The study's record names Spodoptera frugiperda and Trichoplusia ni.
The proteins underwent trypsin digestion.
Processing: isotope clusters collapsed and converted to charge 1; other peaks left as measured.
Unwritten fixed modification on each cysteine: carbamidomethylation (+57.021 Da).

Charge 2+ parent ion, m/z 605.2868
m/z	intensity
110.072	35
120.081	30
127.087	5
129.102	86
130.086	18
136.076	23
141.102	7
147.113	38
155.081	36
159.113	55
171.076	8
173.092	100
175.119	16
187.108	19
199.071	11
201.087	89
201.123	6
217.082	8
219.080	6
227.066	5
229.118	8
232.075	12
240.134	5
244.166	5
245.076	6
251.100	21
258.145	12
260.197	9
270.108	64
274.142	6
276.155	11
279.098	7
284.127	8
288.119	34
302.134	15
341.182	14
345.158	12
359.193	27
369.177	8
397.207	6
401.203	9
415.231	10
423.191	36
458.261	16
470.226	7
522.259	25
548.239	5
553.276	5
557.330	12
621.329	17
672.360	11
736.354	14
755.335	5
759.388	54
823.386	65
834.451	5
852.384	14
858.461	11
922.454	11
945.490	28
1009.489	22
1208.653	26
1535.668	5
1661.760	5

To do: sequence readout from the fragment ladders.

The precursor ion (m/z 605.2868, charge 2+) has a neutral mass of 1208.559 Da.

y ladder from the C-terminus, baseline water + proton = 19.018:
y1 147.113: +128.095 = K
y2 276.155: +129.042 = E
y3 423.191: +147.036 = M(+15.99)
y4 522.259: +99.068 = V
y5 621.329: +99.070 = V
y6 736.354: +115.025 = D
y7 823.386: +87.032 = S
y8 922.454: +99.068 = V
y9 1009.489: +87.035 = S
Delta mass, final y ion to intact peptide (MH+): 200.08 = a gap consistent with A + E

The b ions, taken from the N-terminus, build up from a proton (1.007):
b2 201.087: +200.080 = a gap consistent with A + E
b3 288.119: +87.032 = S

These singly charged ions give only part of the sequence: [200.080 Da]SVSDVVM(ox)EK.

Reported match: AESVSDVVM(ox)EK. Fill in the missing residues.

200.080: AE, 200.080 by calculation
The peptide's calculated mass is 1208.559 Da.

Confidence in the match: confident, 99%
Fragment ions:
* 147.113 = y1
* 276.155 = y2
* 423.191 = y3
* 522.259 = y4
* 621.329 = y5
* 736.354 = y6
* 823.386 = y7
* 922.454 = y8
* 1009.489 = y9
* 201.087 = b2
* 288.119 = b3
* 129.102 = y1-18
* 130.086 = y1-17
* 258.145 = y2-18
* 359.193 = y3-64
* 458.261 = y4-64
* 557.330 = y5-64
* 672.360 = y6-64
* 759.388 = y7-64
* 858.461 = y8-64
* 945.490 = y9-64
* 270.108 = b3-18
* 369.177 = b4-18
* 173.092 = a2
* 159.113 = internal-SV-28
* 187.108 = internal-SV
* 199.071 = internal-ES-18
* 217.082 = internal-ES
* 274.142 = internal-SVS
* 302.134 = internal-VSD
* 401.203 = internal-VSDV